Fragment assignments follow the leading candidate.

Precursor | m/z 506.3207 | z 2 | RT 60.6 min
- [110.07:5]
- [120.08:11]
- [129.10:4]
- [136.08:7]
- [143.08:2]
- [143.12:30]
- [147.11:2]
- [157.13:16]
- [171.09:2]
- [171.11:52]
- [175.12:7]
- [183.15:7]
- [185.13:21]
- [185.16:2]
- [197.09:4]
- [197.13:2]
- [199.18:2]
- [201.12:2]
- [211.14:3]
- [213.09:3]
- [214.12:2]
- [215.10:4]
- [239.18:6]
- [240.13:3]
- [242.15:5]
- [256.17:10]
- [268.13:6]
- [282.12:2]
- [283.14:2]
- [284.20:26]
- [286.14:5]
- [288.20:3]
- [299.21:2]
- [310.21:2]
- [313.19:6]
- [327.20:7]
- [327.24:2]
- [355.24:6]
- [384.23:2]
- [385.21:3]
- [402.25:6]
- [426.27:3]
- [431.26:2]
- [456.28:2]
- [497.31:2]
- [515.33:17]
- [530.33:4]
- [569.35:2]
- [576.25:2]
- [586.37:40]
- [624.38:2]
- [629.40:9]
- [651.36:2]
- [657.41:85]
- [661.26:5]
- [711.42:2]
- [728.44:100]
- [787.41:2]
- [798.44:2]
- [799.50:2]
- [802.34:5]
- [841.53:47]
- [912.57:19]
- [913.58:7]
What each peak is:
143.08  int AA
143.12  a2
157.13  int AL-CO
171.11  b2
175.12  y1
185.13  int AL
214.12  int AAA
256.17  int ALA
284.20  b3
288.20  y2
327.20  int ALAA
327.24  a4
355.24  b4
402.25  y3
426.27  b5
497.31  b6
515.33  y4
586.37  y5
657.41  y6
711.42  y7-NH3
728.44  y7
841.53  y8
912.57  y9
Match: VALAAALNLR (near certain, 99%)
Chemical formula: C45H82N14O12 | Monoisotopic mass: 1010.6237 Da | Precursor mass error: +3.1 ppm | Backbone bonds with an ion: 9 of 9 | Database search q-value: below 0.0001 | Protein match: Mevalonate kinase (Mvk, Q9R008) | Position in protein: 27-36 | Species: Mus musculus | Observed mass: 1010.627 Da

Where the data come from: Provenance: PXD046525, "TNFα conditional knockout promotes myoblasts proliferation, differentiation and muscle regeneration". The sample was sourced from Mus musculus. Sample conditions: material: primary myoblasts; genotype: floxed control (Tnf flox); time: 2 days differentiation; extract: cytoplasmic protein fraction. Digestion enzyme: trypsin. Spectra were acquired by HCD fragmentation; the instrument was Orbitrap Exploris 480.